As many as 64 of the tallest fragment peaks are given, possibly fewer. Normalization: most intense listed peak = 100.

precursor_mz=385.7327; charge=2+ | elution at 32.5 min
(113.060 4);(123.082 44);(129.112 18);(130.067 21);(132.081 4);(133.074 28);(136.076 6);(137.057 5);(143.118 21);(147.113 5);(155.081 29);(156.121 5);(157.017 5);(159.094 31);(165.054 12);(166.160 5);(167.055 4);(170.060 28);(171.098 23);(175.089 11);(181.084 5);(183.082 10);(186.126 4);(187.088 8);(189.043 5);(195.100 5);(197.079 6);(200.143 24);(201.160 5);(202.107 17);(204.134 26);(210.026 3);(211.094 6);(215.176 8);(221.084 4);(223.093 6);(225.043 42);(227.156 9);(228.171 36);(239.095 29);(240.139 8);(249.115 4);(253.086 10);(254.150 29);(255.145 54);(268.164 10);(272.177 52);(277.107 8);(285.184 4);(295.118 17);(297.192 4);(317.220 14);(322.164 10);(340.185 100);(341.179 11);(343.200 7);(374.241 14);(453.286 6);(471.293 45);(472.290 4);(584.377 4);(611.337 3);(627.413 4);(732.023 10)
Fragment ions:
| m/z | ion |
|---|---|
| 147.11 | y(1)+ |
| 204.13 | y(2)+ |
| 317.22 | y(3)+ |
| 374.24 | y(4)+ |
| 471.29 | y(5)+ |
| 584.38 | y(6)+ |
| 186.13 | y(2)-H2O+ |
| 272.18 | a(2)+ |
| 159.09 | imm W |
Possible identities:
1) WLPGIGK - confident, 99%
Share of listed intensity explained: 19% | Bond coverage: 6 of 6 | Organism: Pyrococcus furiosus | Observed mass: 769.451 Da | Order not shown by the fragments: none

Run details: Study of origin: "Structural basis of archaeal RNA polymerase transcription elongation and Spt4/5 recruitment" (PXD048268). The sample under study is from Pyrococcus furiosus. Structure-function study of archaeal RNA polymerase and Spt4/5 in Pyrococcus furiosus. Affinity purification-mass spectrometry compared His-tagged RNA polymerase (rpoD-tagged strain) pulldowns with a His-tag-only control strain to identify interacting proteins, four replicates each. Sample conditions: strain: HisOnly; material: His-tag affinity eluate from cell lysate; genotype: plasmid expressing 6xHis-tag only; treatment: pulldown bait: His-tag only (control); time: 12 hours growth; medium: half-strength SME with yeast extract, peptone, pyruvate; setting: 95 °C, anaerobic. Proteins were subjected to digestion with trypsin. MS instrument: Q Exactive HF.